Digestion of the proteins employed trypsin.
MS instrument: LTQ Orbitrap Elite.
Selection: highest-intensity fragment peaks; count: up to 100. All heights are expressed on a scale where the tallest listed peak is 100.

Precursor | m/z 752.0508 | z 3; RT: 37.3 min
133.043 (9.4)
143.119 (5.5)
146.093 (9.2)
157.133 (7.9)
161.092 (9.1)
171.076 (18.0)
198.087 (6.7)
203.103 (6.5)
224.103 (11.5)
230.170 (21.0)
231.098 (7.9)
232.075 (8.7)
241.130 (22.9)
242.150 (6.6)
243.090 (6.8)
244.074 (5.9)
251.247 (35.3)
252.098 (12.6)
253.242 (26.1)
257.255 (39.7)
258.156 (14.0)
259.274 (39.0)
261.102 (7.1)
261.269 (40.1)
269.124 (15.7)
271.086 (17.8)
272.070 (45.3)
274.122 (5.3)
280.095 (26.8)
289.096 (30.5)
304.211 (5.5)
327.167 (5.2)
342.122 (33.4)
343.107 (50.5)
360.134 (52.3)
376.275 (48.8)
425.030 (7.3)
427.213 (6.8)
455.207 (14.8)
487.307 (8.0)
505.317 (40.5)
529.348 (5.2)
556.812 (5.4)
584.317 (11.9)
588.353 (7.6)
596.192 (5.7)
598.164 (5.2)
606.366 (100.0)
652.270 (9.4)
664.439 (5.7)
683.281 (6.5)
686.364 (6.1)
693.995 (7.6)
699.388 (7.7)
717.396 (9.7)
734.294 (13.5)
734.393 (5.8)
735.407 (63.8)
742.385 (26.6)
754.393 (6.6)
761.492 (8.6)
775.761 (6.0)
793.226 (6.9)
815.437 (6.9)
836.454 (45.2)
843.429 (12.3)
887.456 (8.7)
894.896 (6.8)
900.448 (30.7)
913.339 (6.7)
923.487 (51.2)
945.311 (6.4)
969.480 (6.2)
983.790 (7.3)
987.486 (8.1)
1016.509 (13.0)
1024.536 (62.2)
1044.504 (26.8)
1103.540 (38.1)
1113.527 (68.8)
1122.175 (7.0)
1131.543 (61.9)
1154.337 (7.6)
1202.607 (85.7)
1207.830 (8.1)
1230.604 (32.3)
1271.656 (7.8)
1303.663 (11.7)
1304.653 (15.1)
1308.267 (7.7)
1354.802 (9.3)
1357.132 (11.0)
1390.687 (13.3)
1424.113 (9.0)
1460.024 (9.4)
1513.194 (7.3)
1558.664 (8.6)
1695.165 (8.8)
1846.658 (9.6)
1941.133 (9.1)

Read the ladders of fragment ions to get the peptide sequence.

Since the precursor at m/z 752.0508 has charge 3+, its neutral mass is 2253.131 Da.

y ions read from the C-terminal end; the starting point is water plus a proton (19.018):
y1 376.275: +357.257 = K(+229.16)
y2 505.317: +129.042 = E
y3 606.366: +101.049 = T
y4 735.407: +129.041 = E
y5 836.454: +101.047 = T
y6 923.487: +87.033 = S
y7 1024.536: +101.049 = T
End of the y ladder to MH+: 1229.60 = a gap, left open

Reading from the N-terminal end, the b series starts at a proton (1.007):
b2 258.156: +257.149 = a gap that fits R + T (order open)
b(n) 584.317: +326.161 = a gap, left open
b(n) 742.385: +158.068 = a gap that fits A + S, or G + T (order open)
b(n) 843.429: +101.044 = T
b(n) 900.448: +57.019 = G
b(n) 987.486: +87.038 = S
b(n) 1044.504: +57.018 = G
b(n) 1131.543: +87.039 = S
b(n) 1230.604: +99.061 = V

The steps fix <gap 257.149><gap 326.161><gap 158.068>TGSGSVTSTETEK(tmt), where a mass stands for residues that they leave open.

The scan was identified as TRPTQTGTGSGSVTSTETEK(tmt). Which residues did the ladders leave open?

Gap 257.149 -> TR (257.149)
Gap 326.161 -> PTQ (326.159)
Gap 158.068 -> TG (158.069)
Total: 2253.129 Da calculated, 2253.131 Da from the precursor.

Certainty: very strong
Peak assignments:
203.103  int TE-CO
230.170  tag ion
231.098  int TE
241.130  b2-NH3
258.156  b2
327.167  int PTQ
376.275  y1
487.307  y2-H2O
505.317  y2
584.317  b5
588.353  y3-H2O
606.366  y3
717.396  y4-H2O
735.407  y4
742.385  b7
815.437  a8
836.454  y5
843.429  b8
900.448  b9
923.487  y6
969.480  b10-H2O
987.486  b10
1016.509  a11
1024.536  y7
1044.504  b11
1103.540  a12
1113.527  b12-H2O
1131.543  b12
1202.607  a13
1230.604  b13